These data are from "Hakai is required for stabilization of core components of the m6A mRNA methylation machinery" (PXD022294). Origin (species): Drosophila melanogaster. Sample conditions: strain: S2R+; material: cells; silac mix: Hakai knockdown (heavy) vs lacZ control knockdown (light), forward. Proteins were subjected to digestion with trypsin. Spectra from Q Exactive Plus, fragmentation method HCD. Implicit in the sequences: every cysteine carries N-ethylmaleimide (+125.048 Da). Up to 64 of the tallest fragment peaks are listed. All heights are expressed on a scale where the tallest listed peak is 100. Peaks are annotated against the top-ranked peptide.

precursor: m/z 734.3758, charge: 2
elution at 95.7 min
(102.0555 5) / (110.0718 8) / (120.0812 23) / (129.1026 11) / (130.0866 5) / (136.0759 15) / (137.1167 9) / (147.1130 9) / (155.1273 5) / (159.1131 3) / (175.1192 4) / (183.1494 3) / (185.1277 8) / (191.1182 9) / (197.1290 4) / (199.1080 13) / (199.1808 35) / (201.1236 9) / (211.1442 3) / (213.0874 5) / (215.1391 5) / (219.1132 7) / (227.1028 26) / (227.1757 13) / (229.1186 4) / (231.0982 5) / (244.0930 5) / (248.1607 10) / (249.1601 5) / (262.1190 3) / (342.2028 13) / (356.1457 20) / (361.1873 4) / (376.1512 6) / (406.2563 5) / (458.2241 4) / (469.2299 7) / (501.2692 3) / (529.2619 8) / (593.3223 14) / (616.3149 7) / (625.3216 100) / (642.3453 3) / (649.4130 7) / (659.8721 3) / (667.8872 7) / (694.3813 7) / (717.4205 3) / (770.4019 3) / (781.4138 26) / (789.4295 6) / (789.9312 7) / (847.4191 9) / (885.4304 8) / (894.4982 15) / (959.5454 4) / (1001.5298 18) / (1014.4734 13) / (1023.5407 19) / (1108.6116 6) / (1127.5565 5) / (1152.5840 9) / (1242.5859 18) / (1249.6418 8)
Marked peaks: [(625.3216, "y11 2+"), (781.4138, "y7"), (120.0812, "imm(F)"), (356.1457, "int. PEE"), (1023.5407, "y9"), (894.4982, "y8"), (593.3223, "y11-CH4SO 2+"), (129.1026, "y1-H2O"), (248.1607, "y2"), (191.1182, "a2"), (147.1130, "y1"), (1152.5840, "y10"), (1249.6418, "y11"), (219.1132, "b2"), (616.3149, "y11-H2O 2+"), (469.2299, "int. PEEI"), (694.3813, "y6"), (130.0866, "y1-NH3"), (102.0555, "imm(E)"), (959.5454, "y9-CH4SO"), (717.4205, "y7-CH4SO")]
Candidate: FAPEEISSM[Oxidation]VLTK (near certain, 99%)
PTMs: oxidation on M9
Molecular formula: C65H106N14O22S
Calculated monoisotopic mass: 1466.7327 Da
Error: +3.0 ppm
Bond coverage: 8 of 12
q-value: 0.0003